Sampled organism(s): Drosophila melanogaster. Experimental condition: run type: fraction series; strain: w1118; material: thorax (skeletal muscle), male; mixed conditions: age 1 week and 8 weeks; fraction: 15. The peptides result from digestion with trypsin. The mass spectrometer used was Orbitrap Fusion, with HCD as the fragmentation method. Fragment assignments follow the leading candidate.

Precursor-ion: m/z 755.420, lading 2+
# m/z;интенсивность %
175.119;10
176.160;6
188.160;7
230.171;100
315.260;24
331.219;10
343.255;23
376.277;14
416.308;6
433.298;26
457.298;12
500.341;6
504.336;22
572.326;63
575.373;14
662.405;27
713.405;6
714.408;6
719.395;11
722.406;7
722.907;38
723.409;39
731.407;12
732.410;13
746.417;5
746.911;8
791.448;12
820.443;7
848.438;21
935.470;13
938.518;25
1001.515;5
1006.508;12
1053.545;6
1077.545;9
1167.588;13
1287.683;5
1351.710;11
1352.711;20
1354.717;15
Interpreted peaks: y1 +K[+229.1629] 376.277; y2 +G 433.298; y3 +A 504.336; y4 +A 575.373; y5 +S 662.405; y6 +E 791.448; y7 +F 938.518; y8 +D 1053.545; y9 +N 1167.588; b1 +[+229.1629]-I 343.255; b2 +N 457.298; b3 +D 572.326; b4 +F 719.395; b5 +E 848.438; b6 +S 935.470; b7 +A 1006.508; b8 +A 1077.545; a1 315.260; a5 820.443; precursor-18^2 746.417; precursor-17^2 746.911; whole tag 230.171
Candidate peptides: {"[+229.1629]-INDFESAAGK[+229.1629]": "very strong, 99%"}
PTMs: a TMT 6/10/11-plex tag on the N-terminus and a TMT 6/10/11-plex tag on K10 | Elemental formula: C61[13C]8H110N14[15N]2O21 | Theoretical neutral mass: 1508.8241 Da | Intensity explained: 68% | Bonds covered: 9 of 9 | Taxon: Drosophila melanogaster | Order not fixed by the main ion series: none